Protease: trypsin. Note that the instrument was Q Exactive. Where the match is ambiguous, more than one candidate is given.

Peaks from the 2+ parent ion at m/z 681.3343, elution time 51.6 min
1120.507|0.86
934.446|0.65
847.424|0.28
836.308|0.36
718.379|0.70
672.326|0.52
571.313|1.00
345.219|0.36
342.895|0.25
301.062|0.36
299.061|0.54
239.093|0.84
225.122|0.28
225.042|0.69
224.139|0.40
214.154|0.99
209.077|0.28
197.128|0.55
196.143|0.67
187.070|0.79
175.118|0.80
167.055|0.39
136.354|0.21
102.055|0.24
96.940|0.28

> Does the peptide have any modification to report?
No modifications to list.

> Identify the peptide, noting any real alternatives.
QLGESEFPEVAR (99%)

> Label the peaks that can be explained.
mz,ion
102.055,Imm-E
175.118,y1
187.070,internal GE
214.154,a2
224.139,b2-18
225.122,b2-17
345.219,y3
571.313,y5
672.326,parent-18(2+)
718.379,y6
847.424,y7
934.446,y8
1120.507,y10

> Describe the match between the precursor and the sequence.
The calculated m/z is 681.3384, so the error is -6.1 ppm.